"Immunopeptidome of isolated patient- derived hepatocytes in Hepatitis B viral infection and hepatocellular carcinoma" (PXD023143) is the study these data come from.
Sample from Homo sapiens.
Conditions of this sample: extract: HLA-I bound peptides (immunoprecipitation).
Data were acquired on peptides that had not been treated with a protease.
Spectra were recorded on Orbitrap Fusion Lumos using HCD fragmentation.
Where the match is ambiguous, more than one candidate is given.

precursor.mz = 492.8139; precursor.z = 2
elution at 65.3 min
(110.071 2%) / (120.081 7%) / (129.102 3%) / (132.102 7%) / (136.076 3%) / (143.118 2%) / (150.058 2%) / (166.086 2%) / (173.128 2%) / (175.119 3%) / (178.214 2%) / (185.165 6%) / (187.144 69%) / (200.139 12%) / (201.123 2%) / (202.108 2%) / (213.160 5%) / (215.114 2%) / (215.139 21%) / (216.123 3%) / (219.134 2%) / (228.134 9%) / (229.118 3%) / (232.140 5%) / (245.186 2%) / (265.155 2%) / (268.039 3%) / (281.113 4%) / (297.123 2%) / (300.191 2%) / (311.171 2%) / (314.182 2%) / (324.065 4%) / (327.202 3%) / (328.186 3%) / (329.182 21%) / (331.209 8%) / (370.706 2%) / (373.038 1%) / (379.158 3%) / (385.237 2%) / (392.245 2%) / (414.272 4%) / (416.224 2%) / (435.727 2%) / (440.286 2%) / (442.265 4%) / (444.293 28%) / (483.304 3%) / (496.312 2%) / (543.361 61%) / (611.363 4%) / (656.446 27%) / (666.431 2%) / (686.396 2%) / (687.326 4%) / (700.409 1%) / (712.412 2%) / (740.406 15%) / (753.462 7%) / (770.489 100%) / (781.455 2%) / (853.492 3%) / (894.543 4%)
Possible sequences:
1. TLNIVLVGR - 0.99
Mods: none
Precursor mass error: +0.5 ppm
Share of listed intensity explained: 76%
Protein match: GTPase IMAP family member 8 (GIMAP8, Q8ND71)
Organism: Homo sapiens
Neutral mass: 983.613 Da
Order not fixed by the main ion series: T1-L2
Annotation:
175.12: y1
232.14: y2
331.21: y3
444.29: y4
543.36: y5
656.45: y6
770.49: y7
215.14: b2
329.18: b3
442.27: b4
215.11: y2-NH3
314.18: y3-NH3
753.46: y7-NH3
311.17: b3-H2O
187.14: a2
414.27: a4
185.17: internal IV-CO
200.14: internal LN-CO
213.16: internal IV
228.13: internal LN
327.20: internal NIV
440.29: internal LNIV